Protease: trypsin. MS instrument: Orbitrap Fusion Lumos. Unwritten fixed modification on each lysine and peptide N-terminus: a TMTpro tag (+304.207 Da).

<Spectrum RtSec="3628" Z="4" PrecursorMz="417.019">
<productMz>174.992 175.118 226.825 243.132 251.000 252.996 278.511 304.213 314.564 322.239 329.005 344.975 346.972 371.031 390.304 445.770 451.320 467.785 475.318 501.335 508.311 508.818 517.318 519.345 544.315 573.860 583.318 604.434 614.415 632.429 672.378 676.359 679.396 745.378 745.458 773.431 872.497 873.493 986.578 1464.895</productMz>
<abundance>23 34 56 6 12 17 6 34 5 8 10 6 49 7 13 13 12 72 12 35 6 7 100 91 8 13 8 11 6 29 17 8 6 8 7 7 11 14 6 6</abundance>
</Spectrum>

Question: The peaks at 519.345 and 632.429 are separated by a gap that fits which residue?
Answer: The residue mass of leucine or isoleucine (L/I) is 113.084, which matches the gap of 113.084.

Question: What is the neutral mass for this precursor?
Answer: 1664.047 Da, from (m/z − 1.00728) × 4.

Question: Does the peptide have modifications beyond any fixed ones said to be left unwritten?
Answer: No.

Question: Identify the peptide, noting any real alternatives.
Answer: LTIVTPEKR, probability 99%

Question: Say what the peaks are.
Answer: 175.118 [y1] | 304.213 [y2 2+] | 278.511 [y4 3+] | 467.785 [y5 2+] | 517.318 [y6 2+] | 573.860 [y7 2+] | 519.345 [b2] | 632.429 [b3] | 508.311 [y6-H2O 2+] | 501.335 [b2-H2O] | 614.415 [b3-H2O] | 390.304 [a1] | 604.434 [a3] | 508.818 [y6-H2O 2+ M+1]

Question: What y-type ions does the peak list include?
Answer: y1, y2, y4, y5, y6 and y7.

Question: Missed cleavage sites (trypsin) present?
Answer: After K8; 1 in total.

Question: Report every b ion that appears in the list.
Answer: b2 and b3.

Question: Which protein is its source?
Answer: ATP synthase epsilon chain (atpC, Q6MGM8), residues 5 to 13.